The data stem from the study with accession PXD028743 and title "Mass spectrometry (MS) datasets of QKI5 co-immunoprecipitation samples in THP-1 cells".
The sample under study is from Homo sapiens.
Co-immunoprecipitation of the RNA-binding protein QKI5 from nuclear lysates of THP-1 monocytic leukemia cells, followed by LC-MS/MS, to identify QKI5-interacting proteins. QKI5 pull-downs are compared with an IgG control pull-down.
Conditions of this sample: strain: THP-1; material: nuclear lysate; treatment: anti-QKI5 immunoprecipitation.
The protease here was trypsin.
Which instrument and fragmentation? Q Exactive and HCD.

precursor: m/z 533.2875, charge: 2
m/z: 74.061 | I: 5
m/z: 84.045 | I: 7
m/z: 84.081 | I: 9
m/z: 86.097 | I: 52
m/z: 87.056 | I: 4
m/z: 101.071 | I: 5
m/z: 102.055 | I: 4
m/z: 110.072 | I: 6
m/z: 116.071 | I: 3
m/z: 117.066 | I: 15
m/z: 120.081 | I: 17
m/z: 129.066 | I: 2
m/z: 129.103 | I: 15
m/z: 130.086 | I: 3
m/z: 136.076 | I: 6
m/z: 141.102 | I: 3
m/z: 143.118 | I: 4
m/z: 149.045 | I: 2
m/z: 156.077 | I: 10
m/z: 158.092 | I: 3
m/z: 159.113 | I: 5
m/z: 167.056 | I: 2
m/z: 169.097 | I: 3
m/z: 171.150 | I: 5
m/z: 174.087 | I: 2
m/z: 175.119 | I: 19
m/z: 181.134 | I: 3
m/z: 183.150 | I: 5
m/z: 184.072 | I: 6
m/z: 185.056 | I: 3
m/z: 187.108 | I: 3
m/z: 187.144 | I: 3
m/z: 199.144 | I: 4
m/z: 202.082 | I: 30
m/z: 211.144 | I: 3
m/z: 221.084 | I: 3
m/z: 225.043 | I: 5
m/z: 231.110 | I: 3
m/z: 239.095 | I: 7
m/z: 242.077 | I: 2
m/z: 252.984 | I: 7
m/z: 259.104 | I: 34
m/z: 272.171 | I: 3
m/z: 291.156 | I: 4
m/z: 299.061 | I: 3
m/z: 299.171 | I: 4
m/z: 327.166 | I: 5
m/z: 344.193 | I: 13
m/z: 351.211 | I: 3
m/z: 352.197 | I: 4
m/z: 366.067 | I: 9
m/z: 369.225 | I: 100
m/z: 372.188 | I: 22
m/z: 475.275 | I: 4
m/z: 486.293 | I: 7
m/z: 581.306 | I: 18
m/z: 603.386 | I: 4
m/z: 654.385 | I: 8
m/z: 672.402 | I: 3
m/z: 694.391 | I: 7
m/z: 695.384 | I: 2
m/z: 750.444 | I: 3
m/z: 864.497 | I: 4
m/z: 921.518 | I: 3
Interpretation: [Carbamidomethyl]-SGGLLPDPPR [90%]
PTMs: carbamidomethylation on the N-terminus
Elemental formula: C46H76N14O15
Calculated monoisotopic mass: 1064.5615 Da
Bond coverage: 8 of 9
Precursor neutral mass: 1064.560 Da
Order taken from the database: P6-D7
Peak labels:
y3: 369.23
L/I immonium: 86.10
b3: 259.10
b2: 202.08
b4: 372.19
y1: 175.12
y5: 581.31
a1: 117.07
a4: 344.19
y6: 694.39
b2-H2O: 184.07
internal-LP-CO: 183.15
y8: 864.50
y3-NH3: 352.20
y5++: 291.16
y9: 921.52
y3-H2O: 351.21
a3: 231.11
y1-NH3: 158.09
internal-LP: 211.14
y2: 272.17
a2: 174.09